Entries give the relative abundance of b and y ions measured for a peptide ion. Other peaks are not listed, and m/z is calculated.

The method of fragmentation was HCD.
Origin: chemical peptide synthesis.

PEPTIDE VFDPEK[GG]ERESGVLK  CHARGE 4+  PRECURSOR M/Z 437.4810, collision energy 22
147.11 40 y1
247.14 70 b2
252.16 10 y5++
362.17 180 b3
387.22 30 y9+++
394.73 20 y7++
459.26 80 y8++
462.58 999 y11+++
500.93 300 y12+++
549.95 310 y13+++
580.33 80 y9++
644.85 40 y10++
693.37 380 y11++
744.36 50 b12++
750.89 40 y12++

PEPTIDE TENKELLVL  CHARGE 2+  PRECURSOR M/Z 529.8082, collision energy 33
132.10 480 y1
231.10 230 b2
231.17 460 y2
345.14 60 b3
358.18 90 b6++
414.73 60 b7++
473.24 130 b4
602.28 280 b5
714.48 20 y6
715.36 879 b6
828.45 999 b7
927.51 130 b8

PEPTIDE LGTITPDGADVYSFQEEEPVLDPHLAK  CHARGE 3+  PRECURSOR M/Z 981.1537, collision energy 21
147.11 17 y1
218.15 33 y2
272.16 133 b3
385.24 117 b4
486.29 266 b5
495.29 183 y9++
565.35 250 y5
680.37 100 y6
752.89 33 y13++
793.46 50 y7
826.43 50 b9
869.94 17 y15++
951.47 33 y16++
989.58 366 y9
1040.53 50 b11
1058.52 17 y18++
1118.62 67 y10
1122.54 50 y20++
1180.06 33 y21++
1203.59 50 b12
1228.58 999 y22++
1247.66 50 y11
1279.11 400 y23++
1290.62 33 b13
1335.65 50 y24++
1376.71 33 y12
1437.69 17 b14
1565.75 17 b15
1952.88 33 b18

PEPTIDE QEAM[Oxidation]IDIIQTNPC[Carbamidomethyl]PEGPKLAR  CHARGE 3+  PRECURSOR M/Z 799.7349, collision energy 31
175.12 210 y1
246.16 60 y2
321.21 30 y6++
329.15 80 b3
359.24 50 y3
434.26 180 y8++
476.18 70 b4
514.27 90 y9++
562.80 420 y10++
584.39 60 y5
589.27 60 b5
619.82 90 y11++
641.41 290 y6
670.34 100 y12++
704.29 110 b6
734.37 110 y13++
770.45 50 y7
790.91 200 y14++
817.38 150 b7
867.50 999 y8
904.97 100 y16++
930.46 60 b8
961.51 90 y17++
1027.54 130 y9
1070.55 200 y19++
1124.59 789 y10
1238.63 130 y11
1339.68 160 y12
1467.74 100 y13
1580.82 40 y14

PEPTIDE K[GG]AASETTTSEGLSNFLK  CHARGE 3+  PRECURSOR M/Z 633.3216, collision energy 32
147.11 190 y1
260.20 150 y2
261.16 40 y4++
314.18 90 b2
351.67 30 b6++
385.22 130 b3
402.20 30 b7++
407.27 100 y3
472.25 60 b4
521.31 150 y4
601.29 270 b5
608.34 470 y5
702.34 290 b6
721.42 200 y6
778.45 999 y7
803.39 170 b7
828.41 30 y16++
904.44 120 b8
907.49 350 y8
991.47 50 b9
994.52 460 y9
1095.57 180 y10
1177.53 30 b11

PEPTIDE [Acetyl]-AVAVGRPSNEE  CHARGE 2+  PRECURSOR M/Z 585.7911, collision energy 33
148.06 130 y1
213.12 869 b2
277.10 20 y2
284.16 739 b3
383.23 40 b4
391.15 30 y3
440.25 20 b5
575.23 150 y5
596.35 180 b6
731.33 40 y6
788.35 999 y7
887.42 549 y8
894.48 30 b9
958.46 400 y9
1023.52 40 b10

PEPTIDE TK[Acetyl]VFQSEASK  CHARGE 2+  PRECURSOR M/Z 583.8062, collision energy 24
147.11 40 y1
234.14 50 y2
272.16 869 b2
305.18 60 y3
371.23 400 b3
434.22 30 y4
518.30 50 b4
521.26 130 y5
533.28 120 y9++
646.36 20 b5
649.32 130 y6
796.38 669 y7
895.45 999 y8
933.47 10 b8
1065.56 20 y9

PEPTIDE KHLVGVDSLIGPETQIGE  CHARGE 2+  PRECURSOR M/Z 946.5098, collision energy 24
148.06 20 y1
205.08 40 y2
266.16 50 b2
318.17 80 y3
379.25 50 b3
446.22 80 y4
478.31 100 b4
535.34 20 b5
547.27 60 y5
634.40 120 b6
673.38 60 b13++
723.90 100 b14++
749.43 110 b7
773.37 140 y7
787.93 829 b15++
830.39 470 y8
836.46 50 b8
844.47 999 b16++
872.98 230 b17++
943.47 120 y9
949.55 180 b9
1062.63 599 b10
1119.65 150 b11
1143.59 30 y11
1258.62 10 y12
1345.75 30 b13
1446.80 10 b14

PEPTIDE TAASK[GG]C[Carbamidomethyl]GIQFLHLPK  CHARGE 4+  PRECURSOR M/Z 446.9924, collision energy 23
147.11 20 y1
173.09 290 b2
244.13 30 b3
244.17 60 y2
247.66 20 y4++
287.15 20 b5++
304.20 10 y5++
357.25 30 y3
367.17 20 b6++
377.73 20 y6++
404.89 20 y10+++
441.76 70 y7++
485.60 50 y11+++
494.31 30 y4
498.31 30 y8++
514.60 190 b13+++
526.82 180 y9++
538.29 999 y13+++
561.97 210 y14+++
606.83 190 y10++
727.90 50 y11++
754.46 80 y6
771.42 60 y12++
882.52 50 y7

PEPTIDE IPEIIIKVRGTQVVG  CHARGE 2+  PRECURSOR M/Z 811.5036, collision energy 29
211.14 150 b2
340.19 390 b3
453.27 410 b4
566.35 260 b5
641.91 130 y12++
674.92 90 b12++
679.44 90 b6
716.40 110 y7
724.45 440 b13++
754.96 999 y14++
773.99 400 b14++
815.47 220 y8
943.57 290 y9
1056.65 460 y10
1169.74 310 y11
1411.86 120 y13

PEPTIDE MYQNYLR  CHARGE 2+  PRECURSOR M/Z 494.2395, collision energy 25
175.12 80 y1
288.20 60 y2
295.11 180 b2
347.19 60 y5++
423.17 50 b3
428.72 150 y6++
451.27 70 y3
565.31 350 y4
693.37 999 y5
700.28 10 b5
856.43 450 y6

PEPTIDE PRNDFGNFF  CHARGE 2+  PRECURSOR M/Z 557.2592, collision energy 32
166.09 260 y1
242.12 40 b4++
254.16 40 b2
313.15 190 y2
344.16 50 b6++
401.19 190 b7++
474.72 50 b8++
483.23 240 b4
630.30 130 b5
631.29 40 y5
687.32 240 b6
801.36 999 b7
948.43 140 b8

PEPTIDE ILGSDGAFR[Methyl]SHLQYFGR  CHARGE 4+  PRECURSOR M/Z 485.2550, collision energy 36
175.12 200 y1
227.18 120 b2
232.14 80 y2
335.67 80 y5++
379.21 210 y3
392.21 40 y6++
484.92 140 y12+++
504.26 30 y8++
523.26 140 y13+++
542.27 500 y4
543.28 140 b6
552.27 80 y14+++
571.28 80 y15+++
589.31 80 y9++
662.85 150 y10++
670.33 649 y5
698.37 170 y11++
698.87 200 b13++
726.88 999 y12++
761.38 80 b8
783.41 350 y6
784.39 859 y13++
827.91 210 y14++
856.42 370 y15++
920.47 40 y7
1007.51 160 y8